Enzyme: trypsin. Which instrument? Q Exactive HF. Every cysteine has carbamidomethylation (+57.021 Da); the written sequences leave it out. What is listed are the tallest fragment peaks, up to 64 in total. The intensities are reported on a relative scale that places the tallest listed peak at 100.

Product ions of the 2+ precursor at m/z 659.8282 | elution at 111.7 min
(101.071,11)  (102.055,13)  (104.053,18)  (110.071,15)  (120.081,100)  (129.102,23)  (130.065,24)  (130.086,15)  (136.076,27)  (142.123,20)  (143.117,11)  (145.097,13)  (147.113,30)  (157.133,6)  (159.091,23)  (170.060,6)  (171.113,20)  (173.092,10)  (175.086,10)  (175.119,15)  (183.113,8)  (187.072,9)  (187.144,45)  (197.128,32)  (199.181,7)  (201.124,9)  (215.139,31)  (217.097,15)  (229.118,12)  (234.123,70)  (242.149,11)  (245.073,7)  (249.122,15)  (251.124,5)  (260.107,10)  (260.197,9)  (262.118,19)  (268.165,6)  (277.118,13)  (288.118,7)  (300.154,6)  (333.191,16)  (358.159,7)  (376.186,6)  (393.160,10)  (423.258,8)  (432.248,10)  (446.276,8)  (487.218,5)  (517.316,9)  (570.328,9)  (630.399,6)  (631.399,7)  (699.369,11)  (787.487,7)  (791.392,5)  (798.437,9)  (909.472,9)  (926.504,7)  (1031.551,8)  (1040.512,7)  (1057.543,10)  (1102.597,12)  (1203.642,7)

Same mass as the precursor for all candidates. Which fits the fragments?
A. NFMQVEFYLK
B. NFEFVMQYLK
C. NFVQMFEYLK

NFMQVEFYLK, listed as A. Compare the matched b and y ions: 10 for A, 5 for B and 6 for C.

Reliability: near certain
Assigned peaks: 147.113 = y1, 260.197 = y2, 423.258 = y3, 570.328 = y4, 699.369 = y5, 798.437 = y6, 926.504 = y7, 1057.543 = y8, 262.118 = b2, 393.160 = b3, 129.102 = y1-H2O, 130.086 = y1-NH3, 909.472 = y7-NH3, 1040.512 = y8-NH3, 234.123 = a2, 376.186 = int VEF, 101.071 = Imm-Q, 102.055 = Imm-E, 104.053 = Imm-M, 120.081 = Imm-F, 136.076 = Imm-Y